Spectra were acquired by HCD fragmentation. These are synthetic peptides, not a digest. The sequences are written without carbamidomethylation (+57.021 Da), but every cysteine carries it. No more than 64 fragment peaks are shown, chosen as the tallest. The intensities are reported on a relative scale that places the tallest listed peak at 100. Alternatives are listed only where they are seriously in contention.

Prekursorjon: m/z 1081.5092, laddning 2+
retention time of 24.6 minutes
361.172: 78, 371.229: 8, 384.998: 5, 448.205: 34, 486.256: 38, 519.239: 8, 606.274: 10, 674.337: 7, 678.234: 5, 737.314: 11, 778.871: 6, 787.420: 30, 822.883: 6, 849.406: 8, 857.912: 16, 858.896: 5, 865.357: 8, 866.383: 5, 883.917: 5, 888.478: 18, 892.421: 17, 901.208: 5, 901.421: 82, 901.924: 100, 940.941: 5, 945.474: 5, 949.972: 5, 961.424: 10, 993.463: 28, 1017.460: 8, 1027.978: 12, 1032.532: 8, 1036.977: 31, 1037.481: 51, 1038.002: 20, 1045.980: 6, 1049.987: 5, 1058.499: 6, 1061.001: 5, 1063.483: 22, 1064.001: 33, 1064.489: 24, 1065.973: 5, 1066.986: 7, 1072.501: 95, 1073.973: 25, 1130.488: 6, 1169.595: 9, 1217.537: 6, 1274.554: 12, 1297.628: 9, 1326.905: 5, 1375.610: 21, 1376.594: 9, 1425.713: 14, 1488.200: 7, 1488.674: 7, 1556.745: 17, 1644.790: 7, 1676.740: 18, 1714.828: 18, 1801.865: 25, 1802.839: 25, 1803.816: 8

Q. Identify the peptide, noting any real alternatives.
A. KLEDSTITGSHQQMSASPSSA (99%)

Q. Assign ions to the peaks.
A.
- y4, 361.172
- y5, 448.205
- y6, 519.239
- y7, 606.274
- y8, 737.314
- y9, 865.357
- y11, 1130.488
- y12, 1217.537
- y13, 1274.554
- y14, 1375.610
- y15, 1488.674
- y17, 1676.740
- y20++, 1017.460
- b3, 371.229
- b4, 486.256
- b6, 674.337
- b7, 787.420
- b8, 888.478
- b9, 945.474
- b10, 1032.532
- b11, 1169.595
- b12, 1297.628
- b13, 1425.713
- b14, 1556.745
- b14++, 778.871
- b16, 1714.828
- b16++, 857.912
- b17, 1801.865
- b17++, 901.421
- b19++, 993.463
- b20++, 1036.977
- b16-NH3++, 849.406
- b17-H2O++, 892.421
- b18-H2O++, 940.941
- b20-H2O++, 1027.978
- prec-H2O++, 1072.501
- b17++ 13C, 901.924
- b20++ 13C, 1037.481

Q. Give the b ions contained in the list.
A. b3, b4, b6, b7, b8, b9, b10, b11, b12, b13, b14, b16, b17, b19 and b20.